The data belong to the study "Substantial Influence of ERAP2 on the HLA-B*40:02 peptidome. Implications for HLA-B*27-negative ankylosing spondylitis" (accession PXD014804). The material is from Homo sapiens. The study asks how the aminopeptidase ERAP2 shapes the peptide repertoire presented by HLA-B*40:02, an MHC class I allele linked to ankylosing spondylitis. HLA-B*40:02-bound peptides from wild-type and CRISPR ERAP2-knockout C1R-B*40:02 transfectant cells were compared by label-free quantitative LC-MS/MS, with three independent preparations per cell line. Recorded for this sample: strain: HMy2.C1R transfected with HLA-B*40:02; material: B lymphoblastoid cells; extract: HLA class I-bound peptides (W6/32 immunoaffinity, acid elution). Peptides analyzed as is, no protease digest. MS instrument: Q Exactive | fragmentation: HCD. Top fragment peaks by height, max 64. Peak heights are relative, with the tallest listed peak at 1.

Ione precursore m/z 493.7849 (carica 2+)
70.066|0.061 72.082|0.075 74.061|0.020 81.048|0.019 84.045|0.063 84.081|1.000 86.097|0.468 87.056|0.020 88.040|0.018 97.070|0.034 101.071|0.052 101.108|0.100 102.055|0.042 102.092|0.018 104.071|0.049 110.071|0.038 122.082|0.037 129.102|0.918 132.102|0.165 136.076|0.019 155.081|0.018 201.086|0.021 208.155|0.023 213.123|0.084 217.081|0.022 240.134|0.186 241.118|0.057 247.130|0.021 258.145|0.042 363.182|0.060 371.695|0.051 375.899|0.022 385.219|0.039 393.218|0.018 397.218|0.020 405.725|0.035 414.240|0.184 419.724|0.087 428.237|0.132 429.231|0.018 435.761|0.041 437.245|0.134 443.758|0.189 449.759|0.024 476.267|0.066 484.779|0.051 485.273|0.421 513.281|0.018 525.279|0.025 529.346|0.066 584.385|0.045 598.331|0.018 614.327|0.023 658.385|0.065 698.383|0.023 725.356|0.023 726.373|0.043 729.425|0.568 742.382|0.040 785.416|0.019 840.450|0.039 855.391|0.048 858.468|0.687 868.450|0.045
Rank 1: KEAERQLL, 99%
Mods: none | Molecular formula: C42H75N13O14 | Calculated mass: 985.5556 Da | Bonds covered: 7 of 7 | Residues the ladder does not order: none
Fragment ions: 84.045 (Imm-E-18) | 84.081 (Imm-K-17) | 86.097 (Imm-L/I) | 101.071 (Imm-Q) | 101.108 (a(1)) | 102.055 (Imm-E) | 132.102 (y(1)) | 201.086 (int EA) | 240.134 (b(2)-18) | 241.118 (b(2)-17) | 258.145 (b(2)) | 363.182 (b(6)-17^2) | 371.695 (b(6)^2) | 419.724 (b(7)-17^2) | 428.237 (b(7)^2) | 484.779 (precursor-18^2) | 485.273 (precursor-17^2) | 529.346 (y(4)) | 614.327 (b(5)) | 658.385 (y(5)) | 725.356 (b(6)-17) | 729.425 (y(6)) | 742.382 (b(6)) | 840.450 (y(7)-18) | 858.468 (y(7))